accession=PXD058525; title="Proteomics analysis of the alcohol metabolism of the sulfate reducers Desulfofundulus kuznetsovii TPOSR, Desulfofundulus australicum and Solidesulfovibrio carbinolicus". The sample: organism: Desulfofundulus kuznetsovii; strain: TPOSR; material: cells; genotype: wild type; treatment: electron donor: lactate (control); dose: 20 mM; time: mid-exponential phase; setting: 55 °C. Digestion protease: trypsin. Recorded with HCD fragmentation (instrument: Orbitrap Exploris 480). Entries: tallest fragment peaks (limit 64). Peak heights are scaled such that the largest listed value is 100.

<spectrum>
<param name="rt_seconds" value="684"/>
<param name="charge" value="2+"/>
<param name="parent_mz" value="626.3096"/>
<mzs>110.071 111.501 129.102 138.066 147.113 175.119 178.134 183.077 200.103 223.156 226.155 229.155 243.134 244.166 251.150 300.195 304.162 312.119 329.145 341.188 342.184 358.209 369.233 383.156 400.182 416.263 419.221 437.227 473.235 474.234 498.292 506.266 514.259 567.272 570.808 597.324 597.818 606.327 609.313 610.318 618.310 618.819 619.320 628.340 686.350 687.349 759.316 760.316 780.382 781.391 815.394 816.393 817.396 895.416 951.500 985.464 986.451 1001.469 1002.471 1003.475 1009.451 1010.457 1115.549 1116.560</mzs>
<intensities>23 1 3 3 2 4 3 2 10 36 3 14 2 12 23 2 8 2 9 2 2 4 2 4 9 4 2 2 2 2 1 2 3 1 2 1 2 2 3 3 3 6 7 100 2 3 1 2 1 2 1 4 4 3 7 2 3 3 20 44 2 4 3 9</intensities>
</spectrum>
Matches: {"HIWENVDNPK": "99%"}
Modifications: none
Chemical formula: C56H82N16O17
Theoretical neutral mass: 1250.6044 Da
Matched intensity: 28%
Cleavages seen: 7 of 9
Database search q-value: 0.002
Source protein: Extracellular solute-binding protein, family 5 Middle (SAMN02745218_00164, A0A1M4SM75)
Location: 100-109
Precursor neutral mass: 1250.605 Da
Peak labels: a_2 at 223.156; b_2 at 251.150; immonium H at 110.071; y_2 at 244.166; internal-NVD at 329.145; y_3 at 358.209; y_1-H2O at 129.102; y_8 at 1001.469; y_2-H2O at 226.155; y_1 at 147.113; y_6 at 686.350; b_3-H2O at 419.221; b_3 at 437.227; y_4 at 473.235; y_7 at 815.394